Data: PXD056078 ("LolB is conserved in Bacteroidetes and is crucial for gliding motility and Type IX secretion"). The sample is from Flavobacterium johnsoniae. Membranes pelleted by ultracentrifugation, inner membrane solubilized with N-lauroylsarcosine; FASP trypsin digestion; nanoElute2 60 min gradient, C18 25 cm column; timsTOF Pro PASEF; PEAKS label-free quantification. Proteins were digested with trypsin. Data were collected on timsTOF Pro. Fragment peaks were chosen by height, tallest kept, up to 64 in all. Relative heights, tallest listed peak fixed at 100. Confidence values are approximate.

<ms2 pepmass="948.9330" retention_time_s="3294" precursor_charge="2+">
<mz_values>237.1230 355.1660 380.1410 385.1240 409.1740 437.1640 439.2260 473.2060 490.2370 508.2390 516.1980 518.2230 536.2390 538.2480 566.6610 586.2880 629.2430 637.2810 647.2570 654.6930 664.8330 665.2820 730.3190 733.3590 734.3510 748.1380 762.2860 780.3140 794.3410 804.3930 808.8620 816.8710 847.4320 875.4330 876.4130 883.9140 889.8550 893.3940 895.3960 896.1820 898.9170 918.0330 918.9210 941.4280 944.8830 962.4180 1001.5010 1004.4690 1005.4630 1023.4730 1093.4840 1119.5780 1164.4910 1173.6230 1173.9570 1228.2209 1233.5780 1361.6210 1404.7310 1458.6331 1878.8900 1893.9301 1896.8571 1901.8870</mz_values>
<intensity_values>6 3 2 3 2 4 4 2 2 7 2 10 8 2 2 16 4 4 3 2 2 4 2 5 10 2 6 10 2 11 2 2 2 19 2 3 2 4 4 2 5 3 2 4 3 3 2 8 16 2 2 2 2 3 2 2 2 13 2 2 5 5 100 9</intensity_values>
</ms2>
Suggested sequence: TYDGVEDLEAAFFEYK - high
Mods: none
Calculated monoisotopic mass: 1895.8465 Da
Precursor mass error: +2.6 ppm
Intensity explained: 66%
Bonds covered: 12 of 15
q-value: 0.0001
From protein: Murein DD-endopeptidase MepM and murein hydrolase activator NlpD, contain LysM domain (SAMN05444388_10982, A0A1M5S0G3)
Protein's organism: Flavobacterium johnsoniae
Fragment matches: prec (1896.8571) | y7 (875.4330) | y4 (586.2880) | y11 (1361.6210) | y6 (804.3930) | b7 (780.3140) | b5-H2O (518.2230) | b5 (536.2390) | y8 (1004.4690) | a5 (508.2390) | a2 (237.1230) | b7-H2O (762.2860) | y5 (733.3590) | y3 (439.2260) | b4 (437.1640) | b6 (665.2820) | b8 (893.3940) | a6 (637.2810) | b6-H2O (647.2570) | b3 (380.1410) | a4 (409.1740) | b10 (1093.4840) | b11 (1164.4910) | y14 2+ (816.8710) | b13 (1458.6331)